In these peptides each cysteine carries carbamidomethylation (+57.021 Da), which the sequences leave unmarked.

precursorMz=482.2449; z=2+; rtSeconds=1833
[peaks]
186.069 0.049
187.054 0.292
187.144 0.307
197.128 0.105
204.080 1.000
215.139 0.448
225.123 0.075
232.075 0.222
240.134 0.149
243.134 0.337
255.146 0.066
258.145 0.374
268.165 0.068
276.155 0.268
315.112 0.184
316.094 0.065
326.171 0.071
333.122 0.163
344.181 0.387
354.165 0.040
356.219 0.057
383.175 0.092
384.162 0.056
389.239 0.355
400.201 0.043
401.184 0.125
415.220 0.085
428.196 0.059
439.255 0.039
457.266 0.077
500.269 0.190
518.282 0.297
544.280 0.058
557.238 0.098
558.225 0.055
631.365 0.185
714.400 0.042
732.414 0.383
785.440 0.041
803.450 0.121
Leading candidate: CATLELEK - confident, 99%
Modified residues: only the fixed ones; Formula: C40H70N10O15S; Precursor error: +1.0 ppm; Bonds covered: 6 of 7; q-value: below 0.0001; Source protein: Uncharacterized protein (LMXM_36_5340, E9ATW8); Protein positions: 179-186; Taxon: Leishmania mexicana; Neutral mass: 962.475 Da; Order not shown by the fragments: E7-K8
Assigned peaks: 204.080 [a2], 215.139 [internal-TL], 344.181 [internal-TLE], 732.414 [y6], 258.145 [y2-H2O], 389.239 [y3], 243.134 [internal-LE], 187.144 [internal-TL-CO], 518.282 [y4], 276.155 [y2], 232.075 [b2], 500.269 [y4-H2O], 631.365 [y5], 315.112 [b3-H2O], 333.122 [b3], 803.450 [y7], 197.128 [internal-TL-H2O], 557.238 [b5-H2O], 415.220 [internal-ATLE], 457.266 [internal-TLEL], 225.123 [internal-LE-H2O], 326.171 [internal-TLE-H2O], 428.196 [b4-H2O], 356.219 [internal-LEL], 714.400 [y6-H2O], 785.440 [y7-H2O]

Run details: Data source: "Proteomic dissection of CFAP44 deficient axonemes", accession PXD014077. Organism: Leishmania mexicana MHOM/GT/2001/U1103. Sample conditions: strain: MHOM/GT/2001/U1103 Cas9 T7; material: flagellar skeletons (axonemes) of promastigotes; genotype: parental (Cas9 T7); extract: detergent- and salt-insoluble flagellar skeleton fraction. Peptides were produced with trypsin as the protease. Instrument and fragmentation method: Q Exactive, HCD.